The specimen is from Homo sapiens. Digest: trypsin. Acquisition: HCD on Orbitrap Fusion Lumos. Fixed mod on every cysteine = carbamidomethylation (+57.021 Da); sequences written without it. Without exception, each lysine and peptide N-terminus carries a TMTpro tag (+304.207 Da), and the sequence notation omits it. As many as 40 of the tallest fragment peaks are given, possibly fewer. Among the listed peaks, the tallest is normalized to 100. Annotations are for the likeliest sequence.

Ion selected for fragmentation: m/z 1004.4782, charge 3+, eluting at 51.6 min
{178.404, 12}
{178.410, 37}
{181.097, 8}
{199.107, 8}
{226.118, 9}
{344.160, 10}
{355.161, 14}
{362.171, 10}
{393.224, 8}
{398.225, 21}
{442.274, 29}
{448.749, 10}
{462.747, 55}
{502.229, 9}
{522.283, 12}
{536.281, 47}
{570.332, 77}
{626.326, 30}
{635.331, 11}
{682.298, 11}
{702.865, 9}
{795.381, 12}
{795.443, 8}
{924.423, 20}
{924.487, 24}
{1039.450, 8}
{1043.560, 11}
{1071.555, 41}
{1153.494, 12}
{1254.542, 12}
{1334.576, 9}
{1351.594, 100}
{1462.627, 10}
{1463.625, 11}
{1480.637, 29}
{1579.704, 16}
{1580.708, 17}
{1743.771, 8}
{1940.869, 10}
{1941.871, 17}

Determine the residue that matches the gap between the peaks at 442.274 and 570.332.
A gap of 128.058 fits glutamine (Q), residue mass 128.059.

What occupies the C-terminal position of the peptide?
Arginine, i.e. R.

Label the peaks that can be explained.
393.224: y3 +AFR
682.298: y5 +CE
795.381: y6 +I
924.423: y7 +E
1039.450: y8 +D
1153.494: y9 +N
1254.542: y10 +T
1351.594: y11 +P
1480.637: y12 +E
1579.704: y13 +V
1940.869: y16 +PTY
442.274: b1 +H
570.332: b2 +Q
795.443: b4 +PQ
398.225: b4(2+)
924.487: b5 +E
462.747: b5(2+)
1071.555: b6 +F
536.281: b6(2+)
635.331: b8(2+) +PT
1334.576: y11-NH3
1462.627: y12-H2O
626.326: b8-H2O(2+)
1043.560: a6
181.097: int PT-H2O
199.107: int PT
226.118: int QP
344.160: int PTY-H2O
355.161: int PQE
362.171: int PTY
502.229: int PQEF
1463.625: y12-H2O 13C
1580.708: y13 13C
1941.871: y16 13C

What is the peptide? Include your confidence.
HQPQEFPTYVEPTNDEICEAFR
Conf.: 99%

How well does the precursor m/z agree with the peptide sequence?
Since the calculated m/z is 1004.4770, the error works out to +1.2 ppm.

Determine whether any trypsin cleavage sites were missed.
Zero missed sites.

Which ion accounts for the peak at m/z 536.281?
The peak at m/z 536.281 is assigned to b6(2+), which represents the first 6 residues (HQPQEF), charge 2+.